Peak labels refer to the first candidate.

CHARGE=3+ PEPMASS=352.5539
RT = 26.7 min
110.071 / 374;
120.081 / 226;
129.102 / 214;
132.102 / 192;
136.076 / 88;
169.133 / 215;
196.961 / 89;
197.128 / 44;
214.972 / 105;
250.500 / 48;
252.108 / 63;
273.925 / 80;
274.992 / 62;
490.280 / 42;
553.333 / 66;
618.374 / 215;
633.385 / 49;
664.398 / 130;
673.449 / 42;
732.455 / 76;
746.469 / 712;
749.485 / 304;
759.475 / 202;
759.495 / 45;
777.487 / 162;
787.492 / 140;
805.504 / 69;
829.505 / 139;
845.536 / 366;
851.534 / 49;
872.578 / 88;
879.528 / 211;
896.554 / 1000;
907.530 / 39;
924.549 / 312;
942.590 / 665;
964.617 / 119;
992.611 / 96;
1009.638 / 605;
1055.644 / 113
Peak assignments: 132.10 = y1 +L | 252.11 = b2 +HN | 664.40 = b5 +KRK | 777.49 = b6 +I | 924.55 = b7 +F | 759.48 = b6-H2O | 907.53 = b7-NH3 | 749.49 = a6 | 896.55 = a7 | 1055.64 = parent | 110.07 = immonium H | 120.08 = immonium F
Best candidate: HNKRKIFL
Certainty: 98%
Molecular formula: C49H82N16O10; Calculated mass: 1054.6400 Da; Intensity explained: 40%; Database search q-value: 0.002; Source protein: Keratinocyte-associated transmembrane protein 2 (KCT2, Q8NC54); Position in protein: 218-225; Organism: Homo sapiens; Neutral mass: 1054.640 Da

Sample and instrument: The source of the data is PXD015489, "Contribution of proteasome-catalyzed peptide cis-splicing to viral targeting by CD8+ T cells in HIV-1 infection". Taxon: Homo sapiens. The sample: strain: C8166; material: T cell line cells; treatment: uninfected; extract: HLA class I-bound peptides (W6/32 immunoprecipitation). Sample preparation did not include digestion with a protease. The instrument was Orbitrap Fusion Lumos.